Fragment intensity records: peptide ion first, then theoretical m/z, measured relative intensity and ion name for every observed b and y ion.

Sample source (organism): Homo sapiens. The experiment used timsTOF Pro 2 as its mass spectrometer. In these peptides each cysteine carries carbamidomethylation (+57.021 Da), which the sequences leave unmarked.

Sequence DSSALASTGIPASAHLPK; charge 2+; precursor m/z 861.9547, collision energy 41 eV
545.257;100 <b6>
474.219;83 <b5>
1091.621;80 <y11>
820.468;72 <y8>
1249.690;71 <y13>
903.442;54 <b10>
990.573;34 <y10>
1229.601;7 <b14>

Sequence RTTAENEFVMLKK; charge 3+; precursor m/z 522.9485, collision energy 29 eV
519.332;100 <y4>
559.283;85 <b5>
401.688;66 <b7(2+)>
673.326;60 <b6>
949.437;58 <b8>
590.277;42 <b10(2+)>
359.204;40 <b3>
802.369;39 <b7>
618.401;37 <y5>
275.208;35 <y2>
1008.555;32 <y8>
1048.506;31 <b9>
430.241;30 <b4>
765.469;28 <y6>
1137.597;23 <y9>
388.292;18 <y3>
1292.630;17 <b11>
894.512;8 <y7>

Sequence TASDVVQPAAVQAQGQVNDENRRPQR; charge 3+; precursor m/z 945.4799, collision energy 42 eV
940.473;100 <b10>
834.420;94 <y14(2+)>
1181.110;88 <y21(2+)>
1131.576;65 <y20(2+)>
983.502;61 <y17(2+)>
701.346;54 <b7>
1067.547;53 <y19(2+)>
1366.696;47 <b14>

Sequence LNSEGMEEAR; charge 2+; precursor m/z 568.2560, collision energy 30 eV
821.346;100 <y7>
692.303;87 <y6>
908.378;86 <y8>
1022.421;73 <y9>
228.134;66 <b2>
504.241;59 <y4>
444.209;46 <b4>
635.282;31 <y5>
890.356;12 <b8>

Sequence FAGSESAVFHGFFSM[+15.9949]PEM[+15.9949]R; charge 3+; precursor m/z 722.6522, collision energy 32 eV
902.395;100 <y15(2+)>
974.422;97 <y17(2+)>
782.317;95 <y6>
837.874;78 <y14(2+)>
650.278;74 <b7>
749.346;56 <b8>
709.305;55 <y11(2+)>
219.113;55 <b2>
1009.940;55 <y18(2+)>
945.911;53 <y16(2+)>
548.250;48 <y4>
758.839;48 <y12(2+)>
492.209;47 <b5>
929.386;42 <y7>
794.358;30 <y13(2+)>
1076.454;29 <y8>
363.166;27 <b4>
1033.474;14 <b10>

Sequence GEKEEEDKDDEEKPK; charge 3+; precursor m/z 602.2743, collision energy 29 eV
717.281;100 <b12(2+)>
573.251;85 <b5>
817.321;73 <b7>
616.786;63 <y10(2+)>
860.400;57 <y7>
588.239;55 <b10(2+)>
244.166;52 <y2>
501.303;45 <y4>
372.261;44 <y3>
945.416;41 <b8>
745.828;38 <y12(2+)>
809.876;35 <y13(2+)>
745.373;31 <y6>
630.346;22 <y5>
702.294;19 <b6>

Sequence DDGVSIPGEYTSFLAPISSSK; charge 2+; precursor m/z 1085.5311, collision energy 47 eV
618.346;100 <y6>
288.083;81 <b3>
741.341;66 <b8>
949.535;65 <y9>
1137.615;61 <y11>
387.151;54 <b4>
587.267;48 <b6>
474.183;48 <b5>
1300.678;44 <y12>
1036.567;42 <y10>
689.383;42 <y7>
408.209;41 <y4>
684.320;41 <b7>
1583.795;39 <y15>
321.177;38 <y3>
1486.742;26 <y14>
802.467;23 <y8>

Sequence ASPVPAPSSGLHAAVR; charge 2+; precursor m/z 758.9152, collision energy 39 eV
851.426;100 <b10>
523.287;92 <b6>
355.198;90 <b4>
256.129;87 <b3>
1162.633;81 <y12>
994.543;77 <y10>
452.250;64 <b5>
723.426;63 <y7>
1358.754;53 <y14>
1065.580;35 <y11>

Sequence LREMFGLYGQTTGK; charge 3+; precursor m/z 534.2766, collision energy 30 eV
530.276;100 <b4>
734.365;92 <b6>
591.310;85 <y6>
399.235;77 <b3>
847.449;64 <b7>
867.457;61 <y8>
924.479;58 <y9>
406.230;54 <y4>
305.182;42 <y3>
754.373;41 <y7>
1010.513;31 <b8>

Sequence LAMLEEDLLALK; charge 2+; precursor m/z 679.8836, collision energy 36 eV
331.234;100 <y3>
444.318;72 <y4>
429.253;69 <b4>
930.514;69 <y8>
801.472;63 <y7>
915.449;57 <b8>
1043.598;53 <y9>
316.169;50 <b3>
1174.639;46 <y10>
1245.676;46 <y11>
672.429;42 <y6>
557.402;36 <y5>
802.365;33 <b7>
558.296;33 <b5>